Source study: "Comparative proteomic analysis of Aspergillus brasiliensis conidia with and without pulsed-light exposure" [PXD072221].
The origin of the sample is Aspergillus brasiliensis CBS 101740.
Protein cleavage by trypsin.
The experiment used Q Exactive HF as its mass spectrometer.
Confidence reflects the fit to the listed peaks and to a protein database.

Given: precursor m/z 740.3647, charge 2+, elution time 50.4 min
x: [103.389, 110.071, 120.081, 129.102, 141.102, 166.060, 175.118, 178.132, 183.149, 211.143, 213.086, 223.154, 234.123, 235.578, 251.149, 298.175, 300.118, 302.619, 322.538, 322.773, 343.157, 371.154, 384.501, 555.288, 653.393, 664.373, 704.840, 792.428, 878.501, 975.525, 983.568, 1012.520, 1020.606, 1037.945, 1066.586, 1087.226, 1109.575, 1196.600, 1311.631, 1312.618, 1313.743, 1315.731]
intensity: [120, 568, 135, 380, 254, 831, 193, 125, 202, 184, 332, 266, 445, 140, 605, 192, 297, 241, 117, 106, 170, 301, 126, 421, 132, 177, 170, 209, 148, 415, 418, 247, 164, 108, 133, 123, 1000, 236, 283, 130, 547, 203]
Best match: APDSPGYQFLQTR
How sure: high, 99%
Mass error: -0.4 ppm | Specificity: one end was not made by the enzyme | Order taken from the database: G6-Y7, F9-T12
Ions assigned: 1109.575 y9; 555.288 y9++; 371.154 b4; 300.118 internal PDS; 1311.631 y11; 141.102 a2; 1012.520 y8; 1196.600 y10; 792.428 y6; 175.118 y1; 664.373 y5; 704.840 y12++; 343.157 a4; 120.081 F immonium